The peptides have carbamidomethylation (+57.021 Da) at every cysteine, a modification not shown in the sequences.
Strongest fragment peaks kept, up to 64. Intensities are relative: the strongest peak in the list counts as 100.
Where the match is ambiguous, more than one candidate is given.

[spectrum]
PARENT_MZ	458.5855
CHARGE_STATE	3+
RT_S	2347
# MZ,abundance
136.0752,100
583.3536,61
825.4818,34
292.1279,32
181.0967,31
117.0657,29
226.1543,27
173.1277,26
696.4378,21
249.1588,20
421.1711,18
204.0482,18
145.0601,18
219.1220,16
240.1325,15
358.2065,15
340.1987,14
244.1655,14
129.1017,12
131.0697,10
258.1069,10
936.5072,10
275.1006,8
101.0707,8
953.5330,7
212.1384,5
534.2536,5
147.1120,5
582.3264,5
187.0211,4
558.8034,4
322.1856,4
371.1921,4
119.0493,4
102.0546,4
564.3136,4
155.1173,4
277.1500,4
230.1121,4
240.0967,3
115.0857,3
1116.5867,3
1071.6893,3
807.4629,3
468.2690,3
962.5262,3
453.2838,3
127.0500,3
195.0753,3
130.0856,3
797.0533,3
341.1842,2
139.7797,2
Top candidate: GSIYQELPKNPK (confidence 0.99)
Calculated monoisotopic mass: 1372.7351 Da | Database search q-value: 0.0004 | From protein: Stabilin-2 (STAB2, Q8WWQ8) | Location: 1597-1608 | Residues the ladder does not order: G1-S2, P8-K9
Assigned peaks: Imm-Q (101.0707) | Imm-E (102.0546) | a2 (117.0657) | b2-H2O (127.0500) | y1-H2O (129.1017) | y1-NH3 (130.0856) | Imm-Y (136.0752) | b2 (145.0601) | y1 (147.1120) | y2-H2O (226.1543) | internal-QE-CO (230.1121) | internal-QE-H2O (240.0967) | b3-H2O (240.1325) | y2 (244.1655) | internal-QE (258.1069) | internal-YQ (292.1279) | y3-H2O (340.1987) | y3-NH3 (341.1842) | y3 (358.2065) | internal-QEL (371.1921) | internal-YQE (421.1711) | y8-H2O^2 (468.2690) | internal-IYQE (534.2536) | y9^2 (558.8034) | y5 (583.3536) | y6 (696.4378) | y7-H2O (807.4629) | y7 (825.4818) | y8-NH3 (936.5072) | y8 (953.5330)

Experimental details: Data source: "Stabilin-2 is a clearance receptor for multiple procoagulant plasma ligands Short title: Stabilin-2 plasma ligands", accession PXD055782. The sample derives from Homo sapiens. The digest was prepared with trypsin. Instrument: Q Exactive, HCD.